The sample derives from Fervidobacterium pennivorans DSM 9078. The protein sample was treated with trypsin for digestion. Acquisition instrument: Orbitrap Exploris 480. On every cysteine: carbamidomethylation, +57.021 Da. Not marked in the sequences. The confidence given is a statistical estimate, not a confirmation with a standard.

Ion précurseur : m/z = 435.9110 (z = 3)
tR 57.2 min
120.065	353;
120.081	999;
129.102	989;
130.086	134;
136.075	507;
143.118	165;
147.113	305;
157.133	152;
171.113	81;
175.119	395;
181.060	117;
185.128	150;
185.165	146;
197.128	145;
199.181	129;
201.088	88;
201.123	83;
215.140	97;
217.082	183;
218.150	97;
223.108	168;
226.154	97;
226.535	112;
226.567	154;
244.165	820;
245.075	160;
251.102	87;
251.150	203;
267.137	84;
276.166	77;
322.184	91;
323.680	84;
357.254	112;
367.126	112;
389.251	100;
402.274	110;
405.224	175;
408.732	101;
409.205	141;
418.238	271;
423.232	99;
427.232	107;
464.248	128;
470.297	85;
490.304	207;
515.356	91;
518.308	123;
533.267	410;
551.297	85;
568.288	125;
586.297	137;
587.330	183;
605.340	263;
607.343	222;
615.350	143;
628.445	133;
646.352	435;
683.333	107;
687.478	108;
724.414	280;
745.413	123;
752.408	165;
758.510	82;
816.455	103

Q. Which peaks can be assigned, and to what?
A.
  129.10 y1-H2O
  244.17 y2
  136.08 immonium Y
  147.11 y1
  607.34 y5
  251.15 b2
  405.22 b4-H2O
  586.30 b5
  130.09 y1-NH3
  568.29 b5-H2O
  357.25 y3
  423.23 b4
  226.15 y2-H2O
  322.18 b3

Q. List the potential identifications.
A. LHATYLSYLPK
How sure: near certain

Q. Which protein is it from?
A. WxcM-like protein,NAD dependent epimerase/dehydratase family protein (Ferpe_0105, H9U9S4), residues 235 to 245.

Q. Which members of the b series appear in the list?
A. b2, b3, b4 and b5.